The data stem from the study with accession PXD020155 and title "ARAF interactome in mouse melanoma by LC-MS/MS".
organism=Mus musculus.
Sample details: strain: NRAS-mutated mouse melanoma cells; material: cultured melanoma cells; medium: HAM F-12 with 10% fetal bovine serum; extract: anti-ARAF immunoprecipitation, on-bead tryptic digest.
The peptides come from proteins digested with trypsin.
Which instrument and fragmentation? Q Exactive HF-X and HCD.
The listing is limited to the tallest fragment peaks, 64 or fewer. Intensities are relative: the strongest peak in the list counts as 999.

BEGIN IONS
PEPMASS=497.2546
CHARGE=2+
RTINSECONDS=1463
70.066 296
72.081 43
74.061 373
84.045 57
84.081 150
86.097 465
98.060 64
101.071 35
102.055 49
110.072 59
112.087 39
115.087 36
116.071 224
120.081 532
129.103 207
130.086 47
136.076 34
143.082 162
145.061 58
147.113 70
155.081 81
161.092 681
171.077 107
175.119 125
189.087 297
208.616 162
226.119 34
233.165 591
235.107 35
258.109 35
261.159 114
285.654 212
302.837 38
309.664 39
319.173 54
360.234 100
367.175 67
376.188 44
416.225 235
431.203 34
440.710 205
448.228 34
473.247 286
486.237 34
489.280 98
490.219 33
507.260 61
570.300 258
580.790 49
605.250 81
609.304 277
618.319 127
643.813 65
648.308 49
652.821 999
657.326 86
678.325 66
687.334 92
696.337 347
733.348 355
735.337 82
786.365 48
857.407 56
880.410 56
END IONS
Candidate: LFDEEGRK 99%
Calculated mass: 992.4927 Da
Cleavages seen: 6 of 7
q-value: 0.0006
Protein: Ubinuclein-2 (Ubn2, Q80WC1)
Residues the ladder does not order: G6-R7
Ion assignments:
84.05 → imm. E-H2O
84.08 → imm. K-NH3
86.10 → imm. L/I
102.06 → imm. E
112.09 → imm. R-NH3
120.08 → imm. F
129.10 → y1-H2O
130.09 → y1-NH3
147.11 → y1
233.17 → a2
261.16 → b2
309.66 → y5^2
360.23 → y3
367.18 → y6^2
376.19 → b3
440.71 → y7^2
489.28 → y4
618.32 → y5
733.35 → y6
880.41 → y7